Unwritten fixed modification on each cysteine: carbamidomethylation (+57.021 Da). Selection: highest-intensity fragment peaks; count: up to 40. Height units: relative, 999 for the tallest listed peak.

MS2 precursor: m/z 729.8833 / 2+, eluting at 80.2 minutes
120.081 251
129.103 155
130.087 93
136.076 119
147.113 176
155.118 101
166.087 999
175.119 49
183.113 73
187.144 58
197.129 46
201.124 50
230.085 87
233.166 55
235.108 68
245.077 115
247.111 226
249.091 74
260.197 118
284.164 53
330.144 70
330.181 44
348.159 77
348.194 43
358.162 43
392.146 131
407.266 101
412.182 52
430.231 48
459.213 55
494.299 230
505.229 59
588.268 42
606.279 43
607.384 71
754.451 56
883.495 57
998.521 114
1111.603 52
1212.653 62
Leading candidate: VM[Oxidation]TLDEFISFLK
Reliability: secure, 99%
PTMs: oxidation on M2
Theoretical neutral mass: 1457.7476 Da
Explained intensity: 52%
From protein: Threonine--tRNA ligase (thrS, Q73NR2)
Precursor neutral mass: 1457.752 Da
Residues whose order the peaks leave open: V1-M2
Fragment matches: 147.113 is y1+, 260.197 is y2+, 407.266 is y3+, 494.299 is y4+, 607.384 is y5+, 754.451 is y6+, 883.495 is y7+, 998.521 is y8+, 1111.603 is y9+, 1212.653 is y10+, 247.111 is b2+, 348.159 is b3+, 129.103 is y1-H2O+, 130.087 is y1-NH3+, 183.113 is b2-CH4SO+, 330.181 is FIS-H2O internal, 348.194 is FIS internal, 358.162 is LDE internal, 392.146 is DEF internal, 459.213 is TLDE internal, 505.229 is LDEF internal, 120.081 is imm(F)

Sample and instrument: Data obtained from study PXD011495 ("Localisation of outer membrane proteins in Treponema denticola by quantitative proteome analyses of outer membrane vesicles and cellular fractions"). Biological source: Treponema denticola ATCC 35405. Sample details: strain: ATCC 35405. Digestion enzyme: trypsin. These are HCD spectra acquired on Q Exactive.